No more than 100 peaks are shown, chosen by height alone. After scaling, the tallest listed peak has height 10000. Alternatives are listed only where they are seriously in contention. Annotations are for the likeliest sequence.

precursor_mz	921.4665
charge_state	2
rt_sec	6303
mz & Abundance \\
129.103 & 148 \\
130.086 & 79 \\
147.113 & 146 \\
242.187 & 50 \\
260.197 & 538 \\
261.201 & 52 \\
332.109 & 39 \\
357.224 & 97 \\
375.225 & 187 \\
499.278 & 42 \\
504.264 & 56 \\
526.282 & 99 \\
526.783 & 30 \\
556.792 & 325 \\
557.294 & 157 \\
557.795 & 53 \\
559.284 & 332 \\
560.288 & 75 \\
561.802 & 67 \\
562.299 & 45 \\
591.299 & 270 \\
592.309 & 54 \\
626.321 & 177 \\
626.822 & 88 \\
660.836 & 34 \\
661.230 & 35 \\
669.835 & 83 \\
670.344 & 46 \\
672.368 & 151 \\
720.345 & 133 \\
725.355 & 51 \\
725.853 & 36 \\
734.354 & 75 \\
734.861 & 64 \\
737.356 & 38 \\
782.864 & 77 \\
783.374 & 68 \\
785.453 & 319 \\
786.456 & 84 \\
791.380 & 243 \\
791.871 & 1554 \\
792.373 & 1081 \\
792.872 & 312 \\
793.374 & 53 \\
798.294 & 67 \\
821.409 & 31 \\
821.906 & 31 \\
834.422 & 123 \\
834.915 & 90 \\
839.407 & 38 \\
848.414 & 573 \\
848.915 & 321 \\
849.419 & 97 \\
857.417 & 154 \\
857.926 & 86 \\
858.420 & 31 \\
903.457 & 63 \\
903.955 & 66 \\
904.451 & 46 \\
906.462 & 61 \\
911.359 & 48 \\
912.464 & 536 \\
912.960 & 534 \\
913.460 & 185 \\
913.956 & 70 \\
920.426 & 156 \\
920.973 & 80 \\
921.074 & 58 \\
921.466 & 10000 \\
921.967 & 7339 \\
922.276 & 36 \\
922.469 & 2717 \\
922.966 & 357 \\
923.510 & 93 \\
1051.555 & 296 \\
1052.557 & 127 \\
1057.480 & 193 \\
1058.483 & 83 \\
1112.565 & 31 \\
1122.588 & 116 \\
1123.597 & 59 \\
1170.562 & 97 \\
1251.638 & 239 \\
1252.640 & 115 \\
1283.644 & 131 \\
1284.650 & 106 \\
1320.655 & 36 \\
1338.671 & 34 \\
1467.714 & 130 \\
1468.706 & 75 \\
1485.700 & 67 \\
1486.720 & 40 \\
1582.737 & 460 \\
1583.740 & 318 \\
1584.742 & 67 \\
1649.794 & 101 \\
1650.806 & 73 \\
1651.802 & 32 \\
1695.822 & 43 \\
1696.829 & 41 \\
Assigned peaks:
* 129.103 = y1-H2O
* 130.086 = y1-NH3
* 147.113 = y1
* 242.187 = y2-H2O
* 260.197 = y2
* 261.201 = y2 isotope
* 332.109 = internal-SED
* 357.224 = b3
* 375.225 = y3
* 504.264 = y4
* 526.282 = b9²⁺
* 526.783 = b9²⁺ isotope
* 559.284 = b5
* 560.288 = b5 isotope
* 561.802 = b10²⁺
* 562.299 = b10²⁺ isotope
* 591.299 = y5
* 626.321 = b11²⁺
* 626.822 = b11²⁺ isotope
* 660.836 = b12-H2O²⁺
* 669.835 = b12²⁺
* 672.368 = b6
* 720.345 = y6
* 725.355 = b13-H2O²⁺
* 725.853 = b13-H2O²⁺ isotope
* 734.354 = b13²⁺
* 734.861 = b13²⁺ isotope
* 782.864 = b14-H2O²⁺
* 785.453 = b7
* 786.456 = b7 isotope
* 791.380 = y7
* 791.871 = b14²⁺
* 792.373 = b14²⁺ isotope
* 792.872 = b14²⁺ 2nd isotope
* 793.374 = b14²⁺ 3rd isotope
* 821.409 = y14²⁺
* 821.906 = y14²⁺ isotope
* 839.407 = b15-H2O²⁺
* 848.414 = b15²⁺
* 848.915 = b15²⁺ isotope
* 849.419 = b15²⁺ 2nd isotope
* 912.464 = precursor-H2O²⁺
* 912.960 = precursor-H2O²⁺ isotope
* 913.460 = precursor-H2O²⁺ 2nd isotope
* 913.956 = precursor-H2O²⁺ 3rd isotope
* 921.466 = precursor²⁺
* 921.967 = precursor²⁺ isotope
* 922.469 = precursor²⁺ 2nd isotope
* 922.966 = precursor²⁺ 3rd isotope
* 1051.555 = b9
* 1052.557 = b9 isotope
* 1057.480 = y9
* 1058.483 = y9 isotope
* 1122.588 = b10
* 1123.597 = b10 isotope
* 1170.562 = y10
* 1251.638 = b11
* 1252.640 = b11 isotope
* 1283.644 = y11
* 1284.650 = y11 isotope
* 1320.655 = b12-H2O
* 1338.671 = b12
* 1467.714 = b13
* 1468.706 = b13 isotope
* 1485.700 = y13
* 1582.737 = b14
* 1583.740 = b14 isotope
* 1584.742 = b14 2nd isotope
* 1695.822 = b15
* 1696.829 = b15 isotope
Candidate sequences:
1) SLRSDILHEAESEDLK: 99%
Molecular formula: C77H128N22O30
Calculated monoisotopic mass: 1840.9167 Da
Error: +1.0 ppm
Backbone bonds with an ion: 12 of 15
Source protein: Enoyl-CoA hydratase domain-containing protein 3, mitochondrial (Echdc3, Q9D7J9)
Position in protein: 77-92
Taxon: Mus musculus
Measured neutral mass: 1840.918 Da
Stretches of unproven order: S1-L2, S4-D5, H8-E9

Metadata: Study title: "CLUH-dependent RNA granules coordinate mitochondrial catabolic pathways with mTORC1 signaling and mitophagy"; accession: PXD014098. Organism: Mus musculus. Proteins extracted in 4% SDS, acetone precipitated, reduced/alkylated, LysC/trypsin digested, SDB-RPS StageTip desalted; Easy nLC 1000 with 50 cm C18 column, 240 min gradient, Q Exactive Plus DDA top10 HCD; MaxQuant LFQ. Sample details: material: primary hepatocytes; genotype: liver-specific Cluh knockout. Protease: trypsin. Fragmentation mode: HCD.